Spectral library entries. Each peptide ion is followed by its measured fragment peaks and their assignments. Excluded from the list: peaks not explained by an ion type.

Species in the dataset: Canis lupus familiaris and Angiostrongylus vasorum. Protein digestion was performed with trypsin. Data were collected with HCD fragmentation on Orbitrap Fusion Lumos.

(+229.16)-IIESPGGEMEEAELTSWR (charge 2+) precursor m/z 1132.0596
(1807.782, 5) y16
(1678.735, 9) y15
(1592.711, 23) y14 isotope
(1591.710, 13) y14
(1012.551, 12) b8
(991.483, 6) y8
(862.442, 10) y7
(672.414, 17) b4
(662.360, 10) y5
(644.417, 10) a4
(585.381, 36) b3
(557.386, 7) a3
(549.279, 6) y4
(456.338, 22) b2
(428.341, 6) a2
(343.254, 57) b1
(341.145, 11) internal PGGE
(315.259, 33) a1
(230.170, 100) whole tag
(175.119, 22) y1
(159.091, 11) immonium W
How sure: firm, 99%

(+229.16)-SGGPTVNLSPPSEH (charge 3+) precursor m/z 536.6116
(842.456, 61) b7
(728.413, 42) b6
(700.418, 20) a6
(653.288, 25) y6
(629.345, 93) b5
(611.334, 59) b5-H2O
(601.350, 28) a5
(566.256, 100) y5
(528.298, 7) b4
(469.203, 47) y4
(431.245, 57) b3
(411.187, 17) internal PPSE
(374.223, 7) b2
(372.151, 13) y3
(317.201, 7) b1
(314.134, 8) internal PSE
(283.632, 15) y5 2+
(282.144, 11) internal SPP
(267.108, 8) y2-H2O
(264.134, 7) internal SPP-H2O
(230.169, 10) whole tag
(214.118, 9) internal VN
(185.092, 10) internal SP
(157.097, 10) internal SP-CO
(156.076, 26) y1
How sure: firm, 99%

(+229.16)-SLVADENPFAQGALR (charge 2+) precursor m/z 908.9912
(1500.775, 32) y14
(1387.692, 45) y13
(1288.624, 72) y12
(1273.660, 7) b10
(1217.588, 27) y11
(1202.624, 13) b9
(1102.562, 100) y10
(1084.552, 15) y10-H2O
(973.519, 32) y9
(958.502, 68) b7
(956.493, 7) y9-NH3
(930.507, 12) a7
(899.982, 12) prec-H2O 2+
(859.477, 46) y8
(844.459, 24) b6
(842.450, 11) y8-NH3
(715.417, 49) b5
(600.390, 21) b4
(572.280, 8) internal PFAQGA
(544.318, 8) y5
(529.353, 44) b3
(501.359, 15) a3
(444.224, 8) internal PFAQ
(430.285, 64) b2
(416.260, 16) y4
(402.290, 28) a2
(317.201, 66) b1
(289.206, 12) a1
(271.176, 7) y2-NH3
(257.124, 7) internal AQG
(230.169, 59) whole tag
(175.118, 44) y1
How sure: firm, 99%

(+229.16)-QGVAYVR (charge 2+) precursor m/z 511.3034
(847.487, 16) b6
(748.417, 80) b5
(720.422, 23) a5
(664.376, 42) y6
(585.355, 100) b4
(514.317, 44) b3
(508.286, 16) y4
(502.789, 6) prec-NH3 2+
(491.261, 7) y4-NH3
(486.322, 12) a3
(420.222, 8) y3-NH3
(415.249, 16) b2
(358.228, 14) b1
(330.233, 12) a1
(274.186, 6) y2
(263.138, 7) internal YV
(257.160, 21) y2-NH3
(235.143, 9) internal YV-CO
(235.107, 7) internal AY
(230.169, 57) whole tag
(228.134, 8) internal GVA
(175.118, 84) y1
(158.092, 11) y1-NH3
(136.075, 28) immonium Y
How sure: firm, 99%

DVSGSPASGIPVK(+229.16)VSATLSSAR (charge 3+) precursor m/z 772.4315
(1444.864, 30) y12
(1427.843, 5) y12-NH3
(1248.743, 5) y10
(1007.577, 3) y19 2+
(935.550, 38) y17 2+
(891.488, 6) y9
(887.024, 14) y16 2+
(851.506, 19) y15 2+
(807.990, 9) y14 2+
(792.420, 11) y8
(779.479, 6) y13 2+
(722.937, 100) y12 2+
(624.877, 9) y10 2+
(554.386, 5) internal PVK(+229.16)
(426.234, 5) internal PASGI
(359.156, 4) b4
(341.145, 5) b4-H2O
(313.150, 14) internal GSPA
(256.129, 6) internal SPA
(232.092, 6) internal SGS
(230.170, 9) whole tag
(215.102, 16) b2
(214.082, 3) internal SGS-H2O
(187.107, 39) a2
(175.119, 6) y1
(169.097, 7) internal PA
(145.060, 4) internal SG
(141.102, 4) internal PA-CO
How sure: firm, 99%